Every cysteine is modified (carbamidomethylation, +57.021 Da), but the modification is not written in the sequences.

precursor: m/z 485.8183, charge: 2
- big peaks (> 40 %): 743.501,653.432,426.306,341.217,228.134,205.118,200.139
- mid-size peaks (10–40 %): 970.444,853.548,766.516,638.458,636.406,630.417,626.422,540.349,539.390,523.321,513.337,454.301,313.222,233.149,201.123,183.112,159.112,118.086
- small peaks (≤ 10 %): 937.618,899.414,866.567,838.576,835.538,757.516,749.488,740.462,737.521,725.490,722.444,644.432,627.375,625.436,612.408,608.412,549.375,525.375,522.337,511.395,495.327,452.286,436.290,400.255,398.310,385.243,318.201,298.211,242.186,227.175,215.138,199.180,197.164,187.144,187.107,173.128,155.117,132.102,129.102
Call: NLIKAILSV
Confidence: 99%
Modifications: none; Precursor error: -0.2 ppm; Share of listed intensity explained: 72%; Bonds covered: 6 of 8; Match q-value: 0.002; Source protein: CMP-N-acetylneuraminate-beta-1,4-galactoside alpha-2,3-sialyltransferase (ST3GAL3, Q11203); Protein positions: 134-142; Measured neutral mass: 969.622 Da; Stretches of unproven order: N1-L2, K4-A5
Fragment ions: y1 (118.086) | y2 (205.118) | y3 (318.201) | y6 (630.417) | y7 (743.501) | b2 (228.134) | b3 (341.217) | b5 (540.349) | b6 (653.432) | b7 (766.516) | b8 (853.548) | y2-H2O (187.107) | y6-H2O (612.408) | y7-H2O (725.490) | y8-H2O (838.576) | b4-NH3 (452.286) | b5-H2O (522.337) | b5-NH3 (523.321) | b6-NH3 (636.406) | b7-NH3 (749.488) | b8-H2O (835.538) | a2 (200.139) | a3 (313.222) | a6 (625.436) | int(LS-CO) (173.128) | int(LS-H2O) (183.112) | int(LI-CO) (199.180) | int(LS) (201.123) | int(LI) (227.175) | int(IK) (242.186) | int(AIL) (298.211) | int(AILS) (385.243) | int(LIKA) (426.306)

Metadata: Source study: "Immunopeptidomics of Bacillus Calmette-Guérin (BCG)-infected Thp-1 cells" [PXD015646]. The peptides were measured without protease digestion. What were the spectra measured on? Orbitrap Fusion Lumos.